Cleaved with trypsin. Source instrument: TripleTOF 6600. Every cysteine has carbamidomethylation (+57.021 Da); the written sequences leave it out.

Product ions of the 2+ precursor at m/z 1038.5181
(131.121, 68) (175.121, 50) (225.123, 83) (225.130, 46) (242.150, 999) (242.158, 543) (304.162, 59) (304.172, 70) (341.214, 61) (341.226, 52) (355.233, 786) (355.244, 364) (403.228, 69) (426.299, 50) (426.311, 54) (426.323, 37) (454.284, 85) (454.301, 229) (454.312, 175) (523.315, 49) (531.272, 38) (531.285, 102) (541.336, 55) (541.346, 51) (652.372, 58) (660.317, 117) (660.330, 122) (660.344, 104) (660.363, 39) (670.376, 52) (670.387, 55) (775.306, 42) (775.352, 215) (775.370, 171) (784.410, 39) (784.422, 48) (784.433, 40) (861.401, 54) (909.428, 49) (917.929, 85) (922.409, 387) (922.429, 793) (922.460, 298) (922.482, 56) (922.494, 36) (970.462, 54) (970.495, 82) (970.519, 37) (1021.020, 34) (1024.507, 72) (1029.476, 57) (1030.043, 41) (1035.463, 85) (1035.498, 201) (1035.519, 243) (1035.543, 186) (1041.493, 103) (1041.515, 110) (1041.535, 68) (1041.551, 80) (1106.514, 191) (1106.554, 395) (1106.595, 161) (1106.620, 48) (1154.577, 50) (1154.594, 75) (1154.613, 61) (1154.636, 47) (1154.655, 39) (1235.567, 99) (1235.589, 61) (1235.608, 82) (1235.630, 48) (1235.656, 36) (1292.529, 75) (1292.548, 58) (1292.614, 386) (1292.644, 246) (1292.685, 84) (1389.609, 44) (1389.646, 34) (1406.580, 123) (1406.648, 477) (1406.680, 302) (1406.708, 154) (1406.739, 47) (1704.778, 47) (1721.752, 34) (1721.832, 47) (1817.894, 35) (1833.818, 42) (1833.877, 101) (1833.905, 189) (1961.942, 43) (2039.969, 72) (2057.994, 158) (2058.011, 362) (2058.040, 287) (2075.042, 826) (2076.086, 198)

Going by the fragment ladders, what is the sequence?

The precursor, m/z 1038.5181 with charge state 2+, has neutral mass 2075.022 Da.

y ladder, starting at 19.018 for water plus a proton, read from the C-terminus:
y1 175.121: +156.103 = R
y2 304.162: +129.041 = E
y3 403.228: +99.066 = V
y4 531.285: +128.057 = Q
y5 660.330: +129.045 = E
y6 775.352: +115.022 = D
y7 922.429: +147.077 = F
y8 1035.519: +113.090 = L/I
y9 1106.554: +71.035 = A
y10 1235.589: +129.035 = E
y11 1292.614: +57.025 = G
y12 1406.648: +114.034 = N
How far from the last y ion to MH+? 669.38 = an unresolved gap

b-ion series, N-terminus onward, starting at 1.007 (a proton):
b2 242.150: +241.143 = maybe L/I + Q; order not shown
b3 355.233: +113.083 = L/I
b4 454.301: +99.068 = V
b5 541.336: +87.035 = S
b6 670.376: +129.040 = E
b7 784.422: +114.046 = N
b 970.495: +186.073 = maybe W, or A + D, or E + G; order not shown
b 1041.515: +71.020 = A
b 1154.613: +113.098 = L/I

Combined: [gap 241.143]LVSENGEALFDEQVER. These steps give only the mass of each gap. L is written for L/I.

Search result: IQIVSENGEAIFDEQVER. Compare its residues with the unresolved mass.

Gap 241.143 -> IQ (241.143)
Its calculated mass is 2075.017 Da, and the precursor gives 2075.022.

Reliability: 0.99
Annotation: y1 175.121; y2 304.162; y3 403.228; y4 531.285; y5 660.330; y6 775.352; y7 922.429; y8 1035.519; y9 1106.554; y10 1235.589; y11 1292.614; y12 1406.648; y15 1721.832; y15(2+) 861.401; y16(2+) 917.929; b2 242.150; b3 355.233; b4 454.301; b5 541.336; b6 670.376; b7 784.422; b9 970.495; b10 1041.515; b11 1154.613; y12-NH3 1389.646; y15-NH3 1704.778; y16-NH3(2+) 909.428; b2-NH3 225.123; b5-H2O 523.315; b6-H2O 652.372; b10-NH3 1024.507